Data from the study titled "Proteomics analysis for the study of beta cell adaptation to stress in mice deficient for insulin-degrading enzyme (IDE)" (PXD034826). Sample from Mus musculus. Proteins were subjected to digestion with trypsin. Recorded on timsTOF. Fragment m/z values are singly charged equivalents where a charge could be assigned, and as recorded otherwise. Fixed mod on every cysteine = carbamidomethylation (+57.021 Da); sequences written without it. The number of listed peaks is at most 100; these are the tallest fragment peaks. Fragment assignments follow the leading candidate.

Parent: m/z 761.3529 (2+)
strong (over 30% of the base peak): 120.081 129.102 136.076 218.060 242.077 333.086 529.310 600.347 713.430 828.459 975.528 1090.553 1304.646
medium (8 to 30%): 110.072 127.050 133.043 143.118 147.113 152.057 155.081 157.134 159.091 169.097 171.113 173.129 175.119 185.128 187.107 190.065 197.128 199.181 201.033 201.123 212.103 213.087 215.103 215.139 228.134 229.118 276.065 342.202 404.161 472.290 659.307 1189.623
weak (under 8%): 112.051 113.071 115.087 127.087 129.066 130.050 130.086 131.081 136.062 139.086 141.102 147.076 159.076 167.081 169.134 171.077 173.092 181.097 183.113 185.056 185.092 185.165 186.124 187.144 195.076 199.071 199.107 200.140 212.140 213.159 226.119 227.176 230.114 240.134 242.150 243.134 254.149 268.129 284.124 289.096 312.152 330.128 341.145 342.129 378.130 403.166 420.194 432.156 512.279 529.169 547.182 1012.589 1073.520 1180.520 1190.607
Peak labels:
175.119: y1
472.290: y4
529.310: y5
600.347: y6
713.430: y7
828.459: y8
975.528: y9
1090.553: y10
1189.623: y11
1304.646: y12
218.060: b2
333.086: b3
432.156: b4
547.182: b5
512.279: y5-NH3
1073.520: y10-NH3
529.169: b5-H2O
190.065: a2
404.161: a4
127.087: int GP-CO
129.066: int AG
155.081: int GP
157.134: int IA-CO
167.081: int PS-H2O
173.129: int SI-CO
183.113: int SI-H2O
185.092: int PS
185.128: int IA
187.107: int DV-CO
201.123: int SI
215.103: int DV
226.119: int AGP
229.118: int DI
242.150: int IAG
276.065: int CD
330.128: int DVD
378.130: int DFD
120.081: imm. F
133.043: imm. C(cam)
Candidate sequences:
  GCDVDFDIAGPSIR	confident
Molecular formula: C64H100N18O23S | Theoretical neutral mass: 1520.6929 Da | Mass error: -1.1 ppm | Explained intensity: 61% | Protein: Non-selective voltage-gated ion channel VDAC1 (Vdac1, Q60932) | Residues: 139-152 | Species: Mus musculus | Precursor neutral mass: 1520.691 Da | Order taken from the database: G1-C2, P11-I13